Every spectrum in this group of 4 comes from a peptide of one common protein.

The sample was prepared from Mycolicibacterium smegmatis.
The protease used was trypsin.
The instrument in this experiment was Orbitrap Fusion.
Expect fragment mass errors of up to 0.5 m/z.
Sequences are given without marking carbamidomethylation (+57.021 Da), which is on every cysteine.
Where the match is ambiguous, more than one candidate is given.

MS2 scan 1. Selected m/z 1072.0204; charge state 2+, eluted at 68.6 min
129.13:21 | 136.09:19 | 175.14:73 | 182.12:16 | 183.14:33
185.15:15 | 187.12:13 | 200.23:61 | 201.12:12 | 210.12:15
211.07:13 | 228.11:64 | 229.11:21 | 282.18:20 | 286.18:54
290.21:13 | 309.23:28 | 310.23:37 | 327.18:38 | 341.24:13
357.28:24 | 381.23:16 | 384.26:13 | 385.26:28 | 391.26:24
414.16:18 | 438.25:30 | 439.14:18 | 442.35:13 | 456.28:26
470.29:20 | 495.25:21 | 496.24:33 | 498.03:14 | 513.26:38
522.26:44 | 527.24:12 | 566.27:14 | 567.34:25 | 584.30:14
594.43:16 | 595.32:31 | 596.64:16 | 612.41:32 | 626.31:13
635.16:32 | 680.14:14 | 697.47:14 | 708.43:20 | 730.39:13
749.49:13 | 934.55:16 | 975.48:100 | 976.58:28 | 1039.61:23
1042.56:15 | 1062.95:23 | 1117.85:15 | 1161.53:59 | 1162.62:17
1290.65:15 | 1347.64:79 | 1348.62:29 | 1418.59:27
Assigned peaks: 175.14: y1, 290.21: y2, 391.26: y3, 522.26: y4, 749.49: y6, 975.48: y8, 1161.53: y10, 1290.65: y11, 1347.64: y12, 1418.59: y13, 228.11: b2, 327.18: b3, 456.28: b4, 513.26: b5, 612.41: b6, 1039.61: b11, 210.12: b2-H2O, 309.23: b3-H2O, 310.23: b3-NH3, 438.25: b4-H2O, 495.25: b5-H2O, 496.24: b5-NH3, 594.43: b6-H2O, 595.32: b6-NH3, 708.43: b7-NH3, 200.23: a2, 584.30: a6, 697.47: a7, 1062.95: prec-H2O++, 976.58: y8 isotope, 1162.62: y10 isotope, 1348.62: y12 isotope
What it could be: {"QVVEGVLAGEGEPEQVMTDR": "near certain"}

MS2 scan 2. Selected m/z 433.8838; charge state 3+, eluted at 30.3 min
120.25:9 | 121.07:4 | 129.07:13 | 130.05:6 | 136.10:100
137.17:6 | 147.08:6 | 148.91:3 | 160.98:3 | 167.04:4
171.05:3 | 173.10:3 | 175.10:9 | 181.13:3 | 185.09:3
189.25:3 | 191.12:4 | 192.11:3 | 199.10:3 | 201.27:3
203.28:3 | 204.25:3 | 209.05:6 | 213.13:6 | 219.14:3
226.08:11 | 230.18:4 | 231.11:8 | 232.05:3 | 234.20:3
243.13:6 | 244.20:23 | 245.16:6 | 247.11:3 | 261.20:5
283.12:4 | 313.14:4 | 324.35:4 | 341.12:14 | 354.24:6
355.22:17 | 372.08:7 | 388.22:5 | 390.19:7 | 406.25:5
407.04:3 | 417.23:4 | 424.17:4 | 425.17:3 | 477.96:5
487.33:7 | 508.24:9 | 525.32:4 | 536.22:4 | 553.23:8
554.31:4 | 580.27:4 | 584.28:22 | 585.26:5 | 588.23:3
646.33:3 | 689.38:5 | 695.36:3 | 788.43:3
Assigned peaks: 147.08: y1, 244.20: y2, 487.33: y4, 584.28: y5, 243.13: b2, 406.25: b3, 553.23: b4, 129.07: y1-H2O, 354.24: y3-H2O, 355.22: y3-NH3, 388.22: b3-H2O, 536.22: b4-NH3, 226.08: b2-NH3 or y2-H2O, 120.25: Imm-F, 136.10: Imm-Y, 554.31: b4 isotope, 585.26: y5 isotope
What it could be: {"KNYFYPDQPK": "near certain"}

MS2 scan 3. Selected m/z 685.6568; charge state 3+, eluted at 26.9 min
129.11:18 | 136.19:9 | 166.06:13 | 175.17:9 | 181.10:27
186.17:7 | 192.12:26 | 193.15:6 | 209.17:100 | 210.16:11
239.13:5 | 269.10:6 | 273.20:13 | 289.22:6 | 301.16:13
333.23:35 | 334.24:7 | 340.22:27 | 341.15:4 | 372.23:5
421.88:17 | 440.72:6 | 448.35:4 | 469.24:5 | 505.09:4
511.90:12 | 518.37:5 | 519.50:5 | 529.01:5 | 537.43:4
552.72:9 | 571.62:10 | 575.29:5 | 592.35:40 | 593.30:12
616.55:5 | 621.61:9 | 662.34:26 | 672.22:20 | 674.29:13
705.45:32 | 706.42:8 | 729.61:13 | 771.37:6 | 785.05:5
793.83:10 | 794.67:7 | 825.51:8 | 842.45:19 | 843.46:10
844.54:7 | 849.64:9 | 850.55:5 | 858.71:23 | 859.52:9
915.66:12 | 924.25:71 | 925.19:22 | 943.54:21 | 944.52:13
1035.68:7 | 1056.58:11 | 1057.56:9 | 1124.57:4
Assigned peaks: 175.17: y1, 333.23: y3, 448.35: y4, 592.35: y6, 705.45: y7, 842.45: y8, 421.88: y8++, 943.54: y9, 1056.58: y10, 529.01: y10++, 621.61: y12++, 672.22: y13++, 729.61: y14++, 793.83: y15++, 858.71: y16++, 924.25: y17++, 662.34: y18+++, 209.17: b2, 340.22: b3, 469.24: b4, 518.37: y5-NH3, 825.51: y8-NH3, 785.05: y15-H2O++, 849.64: y16-H2O++, 181.10: a2, 593.30: y6 isotope, 706.42: y7 isotope, 843.46: y8 isotope, 944.52: y9 isotope, 1057.56: y10 isotope
What it could be: {"AHMEEDTGKLTHLGSDTGR": "near certain"}

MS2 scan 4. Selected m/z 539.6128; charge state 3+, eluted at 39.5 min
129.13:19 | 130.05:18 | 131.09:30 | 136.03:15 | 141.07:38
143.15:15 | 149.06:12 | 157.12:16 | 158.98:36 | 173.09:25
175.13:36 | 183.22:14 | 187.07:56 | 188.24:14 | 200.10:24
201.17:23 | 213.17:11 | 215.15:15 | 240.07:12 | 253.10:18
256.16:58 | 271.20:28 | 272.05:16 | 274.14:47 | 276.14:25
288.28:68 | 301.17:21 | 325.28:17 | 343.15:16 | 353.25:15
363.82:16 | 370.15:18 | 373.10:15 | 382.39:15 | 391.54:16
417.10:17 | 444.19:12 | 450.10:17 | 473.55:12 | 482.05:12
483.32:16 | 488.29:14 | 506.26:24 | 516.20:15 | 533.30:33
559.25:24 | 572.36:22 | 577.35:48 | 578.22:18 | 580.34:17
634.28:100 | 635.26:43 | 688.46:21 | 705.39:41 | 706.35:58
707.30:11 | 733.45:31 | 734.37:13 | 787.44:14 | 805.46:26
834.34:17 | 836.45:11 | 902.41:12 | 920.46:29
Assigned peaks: 175.13: y1, 276.14: y2, 533.30: y4, 634.28: y5, 733.45: y6, 834.34: y7, 200.10: b2, 271.20: b3, 370.15: b4, 483.32: b5, 363.82: b8++, 157.12: y1-H2O, 253.10: b3-H2O, 580.34: b6-H2O, 635.26: y5 isotope, 734.37: y6 isotope
What it could be: {"QAAVLDAGGTVTQETR": "near certain"}

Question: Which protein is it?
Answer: Aspartyl/glutamyl-tRNA(Asn/Gln) amidotransferase subunit B (gatB, A0QUX1).

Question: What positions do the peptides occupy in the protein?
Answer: KNYFYPDQPK (95-104), AHMEEDTGKLTHLGSDTGR (138-156), QAAVLDAGGTVTQETR (261-276), QVVEGVLAGEGEPEQVMTDR (416-435).

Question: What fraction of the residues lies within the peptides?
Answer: Sequence coverage is 13% (65 of 503 residues).